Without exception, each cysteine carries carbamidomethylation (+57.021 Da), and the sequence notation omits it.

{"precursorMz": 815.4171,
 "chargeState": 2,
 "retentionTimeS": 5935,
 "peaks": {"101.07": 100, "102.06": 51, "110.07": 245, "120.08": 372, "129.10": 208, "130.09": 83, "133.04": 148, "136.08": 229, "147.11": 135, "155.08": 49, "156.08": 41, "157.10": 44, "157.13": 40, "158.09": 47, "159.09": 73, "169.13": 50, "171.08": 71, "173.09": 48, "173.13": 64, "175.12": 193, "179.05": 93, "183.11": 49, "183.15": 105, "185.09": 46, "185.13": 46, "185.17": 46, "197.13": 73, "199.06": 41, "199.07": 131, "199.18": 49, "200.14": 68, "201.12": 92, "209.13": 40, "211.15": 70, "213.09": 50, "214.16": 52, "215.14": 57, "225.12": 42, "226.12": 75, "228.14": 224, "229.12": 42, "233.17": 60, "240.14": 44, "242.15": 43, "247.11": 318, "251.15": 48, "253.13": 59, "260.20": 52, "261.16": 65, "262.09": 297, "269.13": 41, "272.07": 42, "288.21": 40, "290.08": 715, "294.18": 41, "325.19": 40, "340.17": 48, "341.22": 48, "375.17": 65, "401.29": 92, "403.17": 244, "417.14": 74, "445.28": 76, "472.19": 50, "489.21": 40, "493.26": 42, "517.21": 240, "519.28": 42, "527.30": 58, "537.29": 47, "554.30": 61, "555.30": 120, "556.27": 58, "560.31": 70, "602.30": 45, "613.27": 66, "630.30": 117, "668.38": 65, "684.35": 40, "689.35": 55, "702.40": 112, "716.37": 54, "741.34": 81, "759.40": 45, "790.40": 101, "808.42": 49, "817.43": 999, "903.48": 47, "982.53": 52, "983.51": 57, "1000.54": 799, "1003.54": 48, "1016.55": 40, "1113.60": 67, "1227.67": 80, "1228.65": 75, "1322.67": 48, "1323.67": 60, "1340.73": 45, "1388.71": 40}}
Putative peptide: CEINIPLTEDNALK
Confidence: very strong
Modified residues: only the fixed ones
Molecular formula: C69H116N18O25S
Calculated monoisotopic mass: 1628.8080 Da
Matched intensity: 39%
Cleavages seen: 11 of 13
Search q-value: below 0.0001
Organism: Candida albicans
Order taken from the database: C1-E2, N11-A12
Fragment matches:
1000.54,y9
290.08,b2
262.09,a2
403.17,b3
517.21,b4
129.10,y1-H2O
133.04,a1
147.11,y1
630.30,b5
790.40,y7
130.09,y1-NH3
1227.67,y11
445.28,y4
560.31,y5
613.27,b5-NH3
375.17,a3
556.27,int. PLTED
983.51,y9-NH3
689.35,y6
982.53,y9-H2O
260.20,y2
102.06,E immonium
341.22,int. INI
903.48,y8
602.30,a5
272.07,b2-H2O
489.21,a4
325.19,int. NIP

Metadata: The origin of the sample is Candida albicans. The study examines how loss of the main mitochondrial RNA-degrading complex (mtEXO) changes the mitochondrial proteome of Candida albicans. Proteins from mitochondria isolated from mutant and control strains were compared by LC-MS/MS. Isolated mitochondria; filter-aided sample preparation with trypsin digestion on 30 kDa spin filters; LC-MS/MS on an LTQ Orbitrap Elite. Experimental condition: material: isolated mitochondria; extract: FASP trypsin digest. Proteins were subjected to digestion with trypsin. The instrument was LTQ Orbitrap Elite, and the fragmentation method was HCD.